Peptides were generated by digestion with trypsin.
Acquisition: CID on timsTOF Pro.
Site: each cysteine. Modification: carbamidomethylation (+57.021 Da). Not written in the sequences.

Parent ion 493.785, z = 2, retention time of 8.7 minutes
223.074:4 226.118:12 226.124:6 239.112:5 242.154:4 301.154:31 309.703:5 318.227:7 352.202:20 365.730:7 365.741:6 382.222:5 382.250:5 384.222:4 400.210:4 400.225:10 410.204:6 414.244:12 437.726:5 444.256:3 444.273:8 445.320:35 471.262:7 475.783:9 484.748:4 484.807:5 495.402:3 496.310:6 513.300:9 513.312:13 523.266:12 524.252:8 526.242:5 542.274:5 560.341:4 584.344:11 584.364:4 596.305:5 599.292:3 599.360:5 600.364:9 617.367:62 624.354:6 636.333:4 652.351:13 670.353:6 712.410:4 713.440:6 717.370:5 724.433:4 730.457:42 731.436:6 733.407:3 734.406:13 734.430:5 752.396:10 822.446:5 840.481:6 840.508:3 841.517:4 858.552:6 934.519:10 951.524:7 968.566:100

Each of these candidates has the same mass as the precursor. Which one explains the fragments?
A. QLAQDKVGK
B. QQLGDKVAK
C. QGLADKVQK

B: QQLGDKVAK. Count the b and y ions that match: 1 for A, 6 for B and 2 for C.

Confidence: 99%
Explained peaks: 239.112 [b2-H2O], 301.154 [int GDK], 352.202 [b3-H2O], 365.730 [y7(2+)], 400.225 [int GDKV], 410.204 [b4-NH3], 445.320 [y4], 524.252 [b5-H2O], 560.341 [y5], 599.360 [y6-H2O], 617.367 [y6], 652.351 [b6-H2O], 670.353 [b6], 730.457 [y7], 752.396 [b7-NH3], 822.446 [b8-H2O], 840.481 [y8-H2O]